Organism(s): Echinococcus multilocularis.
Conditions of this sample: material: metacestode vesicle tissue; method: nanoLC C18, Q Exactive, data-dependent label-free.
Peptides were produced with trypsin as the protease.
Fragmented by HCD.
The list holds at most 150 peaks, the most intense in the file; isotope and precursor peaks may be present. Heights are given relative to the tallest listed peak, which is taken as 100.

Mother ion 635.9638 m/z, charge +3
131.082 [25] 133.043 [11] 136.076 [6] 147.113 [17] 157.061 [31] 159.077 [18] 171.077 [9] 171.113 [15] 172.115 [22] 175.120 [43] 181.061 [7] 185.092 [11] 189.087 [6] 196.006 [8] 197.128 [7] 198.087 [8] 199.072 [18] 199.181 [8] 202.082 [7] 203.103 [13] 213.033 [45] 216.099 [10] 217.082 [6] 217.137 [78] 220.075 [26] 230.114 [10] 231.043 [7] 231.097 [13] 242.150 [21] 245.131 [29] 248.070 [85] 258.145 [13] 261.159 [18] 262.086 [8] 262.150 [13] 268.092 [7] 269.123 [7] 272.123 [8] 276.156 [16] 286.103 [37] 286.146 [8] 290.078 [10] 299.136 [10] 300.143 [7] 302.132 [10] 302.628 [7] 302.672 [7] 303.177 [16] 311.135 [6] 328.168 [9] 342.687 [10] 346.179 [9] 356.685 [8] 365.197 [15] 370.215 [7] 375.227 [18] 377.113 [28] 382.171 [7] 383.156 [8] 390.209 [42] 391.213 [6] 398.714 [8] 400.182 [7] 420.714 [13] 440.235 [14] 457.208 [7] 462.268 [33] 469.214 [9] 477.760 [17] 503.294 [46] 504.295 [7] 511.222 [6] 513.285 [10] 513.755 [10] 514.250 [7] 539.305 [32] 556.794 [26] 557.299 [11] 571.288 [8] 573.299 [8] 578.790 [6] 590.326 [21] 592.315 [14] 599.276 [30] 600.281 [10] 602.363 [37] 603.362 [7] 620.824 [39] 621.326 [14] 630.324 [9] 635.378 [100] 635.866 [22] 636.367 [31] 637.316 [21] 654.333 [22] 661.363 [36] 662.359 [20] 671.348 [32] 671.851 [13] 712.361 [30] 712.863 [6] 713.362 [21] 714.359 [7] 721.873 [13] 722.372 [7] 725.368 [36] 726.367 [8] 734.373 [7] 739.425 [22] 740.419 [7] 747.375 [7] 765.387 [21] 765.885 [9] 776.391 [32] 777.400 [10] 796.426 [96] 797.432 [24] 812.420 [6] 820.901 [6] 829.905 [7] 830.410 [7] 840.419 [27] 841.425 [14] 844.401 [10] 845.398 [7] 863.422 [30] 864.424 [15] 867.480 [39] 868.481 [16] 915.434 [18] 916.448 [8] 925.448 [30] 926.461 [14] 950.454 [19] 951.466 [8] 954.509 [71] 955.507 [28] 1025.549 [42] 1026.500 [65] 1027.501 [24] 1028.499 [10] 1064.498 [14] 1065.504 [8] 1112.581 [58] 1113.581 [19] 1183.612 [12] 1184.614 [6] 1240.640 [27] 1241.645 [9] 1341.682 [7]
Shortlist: {"SC(cam)ESTTGASASAGHVISQR": "99%"}
Mass error: +2.6 ppm
Share of listed intensity explained: 35%
Bond coverage: 16 of 18
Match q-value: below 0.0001
Organism: Echinococcus multilocularis
Order not fixed by the main ion series: S1-C2, A12-G13
Peaks accounted for:
m/z 248.070: b2
m/z 954.509: y9
m/z 1112.581: y11
m/z 503.294: y4
m/z 175.120: y1
m/z 1025.549: y10
m/z 390.209: y3
m/z 867.480: y8
m/z 620.824: y13++
m/z 602.363: y5
m/z 671.348: y14++
m/z 377.113: b3
m/z 955.507: y9 isotope
m/z 1240.640: y13
m/z 556.794: y11++
m/z 220.075: a2
m/z 739.425: y6
m/z 765.387: y16++
m/z 1113.581: y11 isotope
m/z 477.760: y9++
m/z 303.177: y2
m/z 868.481: y8 isotope
m/z 592.315: y12++
m/z 621.326: y13++ isotope
m/z 721.873: y15++
m/z 671.851: y14++ isotope
m/z 1183.612: y12
m/z 557.299: y11++ isotope
m/z 133.043: Imm-C(cam)
m/z 230.114: internal TGA
m/z 216.099: internal GAS
m/z 1241.645: y13 isotope
m/z 765.885: y16++ isotope
m/z 198.087: internal GAS-H2O
m/z 370.215: y6++
m/z 829.905: y17++
m/z 722.372: y15++ isotope
m/z 830.410: y17++ isotope
m/z 603.362: y5 isotope
m/z 504.295: y4 isotope
m/z 1341.682: y14
m/z 391.213: y3 isotope
m/z 820.901: y17-H2O++
m/z 1184.614: y12 isotope
Likely also present: MLTEAADVHQR, 2+, precursor 635.81. Ions: b2 245.131, b3 346.179, y3 440.235, y4 539.305, y5 654.333, y6 725.368, y8 925.448, y9 1026.500